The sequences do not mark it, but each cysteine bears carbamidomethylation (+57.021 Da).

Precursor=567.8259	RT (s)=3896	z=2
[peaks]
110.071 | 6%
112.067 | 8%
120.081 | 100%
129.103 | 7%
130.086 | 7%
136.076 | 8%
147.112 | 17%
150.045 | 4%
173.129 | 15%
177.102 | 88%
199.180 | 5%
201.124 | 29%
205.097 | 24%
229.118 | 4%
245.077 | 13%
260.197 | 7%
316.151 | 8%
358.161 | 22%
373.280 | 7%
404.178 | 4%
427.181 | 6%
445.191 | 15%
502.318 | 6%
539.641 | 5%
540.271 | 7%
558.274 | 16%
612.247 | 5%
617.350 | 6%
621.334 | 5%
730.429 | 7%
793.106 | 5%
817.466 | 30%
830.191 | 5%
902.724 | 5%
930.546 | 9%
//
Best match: GFLSLDELIK
Confidence: very high
Elemental formula: C53H87N11O16
Precursor error: +3.5 ppm
Bonds covered: 8 of 9
Protein match: Uncharacterized protein (TPE_1749, S6A0K1)
Order not shown by the fragments: G1-F2
Peak annotations: 120.081: immonium F, 177.102: a2, 817.466: y7, 201.124: internal LS, 205.097: b2, 358.161: internal LDE, 147.112: y1, 173.129: internal LS-CO, 445.191: internal SLDE, 245.077: internal DE, 930.546: y8, 316.151: internal SLD, 129.103: y1-H2O, 260.197: y2, 130.086: y1-NH3, 730.429: y6, 373.280: y3, 617.350: y5, 502.318: y4, 229.118: internal LD

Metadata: Sample details: organism: Treponema pedis; material: cell pellet. The protease here was trypsin. MS used: Q Exactive.